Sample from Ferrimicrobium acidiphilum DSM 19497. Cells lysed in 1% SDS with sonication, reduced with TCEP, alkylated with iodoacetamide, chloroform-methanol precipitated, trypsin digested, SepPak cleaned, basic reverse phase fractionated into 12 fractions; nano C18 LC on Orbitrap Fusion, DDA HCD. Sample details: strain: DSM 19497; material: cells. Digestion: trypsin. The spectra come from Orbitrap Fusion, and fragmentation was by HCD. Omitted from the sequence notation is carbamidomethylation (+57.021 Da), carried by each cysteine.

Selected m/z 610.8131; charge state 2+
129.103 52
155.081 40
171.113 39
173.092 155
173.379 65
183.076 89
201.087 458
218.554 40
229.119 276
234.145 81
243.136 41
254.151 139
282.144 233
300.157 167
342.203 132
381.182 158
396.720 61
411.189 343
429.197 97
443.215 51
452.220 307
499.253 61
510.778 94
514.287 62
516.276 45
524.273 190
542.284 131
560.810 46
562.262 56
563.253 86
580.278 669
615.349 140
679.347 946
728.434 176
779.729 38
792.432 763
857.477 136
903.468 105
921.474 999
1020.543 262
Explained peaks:
* 234.145 = y_2 +SK
* 381.182 = y_3 +M(+15.99)
* 452.220 = y_4 +A
* 580.278 = y_5 +Q
* 679.347 = y_6 +V
* 792.432 = y_7 +L
* 396.720 = y_7 2+
* 921.474 = y_8 +E
* 1020.543 = y_9 +V
* 510.778 = y_9 2+
* 201.087 = b_2 +EA
* 300.157 = b_3 +V
* 429.197 = b_4 +E
* 542.284 = b_5 +L
* 129.103 = y_1-H2O
* 516.276 = y_5-CH4SO
* 562.262 = y_5-H2O
* 563.253 = y_5-NH3
* 615.349 = y_6-CH4SO
* 728.434 = y_7-CH4SO
* 857.477 = y_8-CH4SO
* 903.468 = y_8-H2O
* 183.076 = b_2-H2O
* 282.144 = b_3-H2O
* 411.189 = b_4-H2O
* 524.273 = b_5-H2O
* 173.092 = a_2
* 514.287 = a_5
* 171.113 = int(AV)
* 229.119 = int(VE)
* 243.136 = int(EL)
* 342.203 = int(VEL)
Best hit: EAVELVQAM(+15.99)SK, 99%
Modifications: oxidation on M9; Matched intensity: 94%; Backbone bonds with an ion: 8 of 10; Protein match: Large ribosomal subunit protein uL1 (rplA, A0A0D8FYQ8); Location: 23-33; Measured neutral mass: 1219.612 Da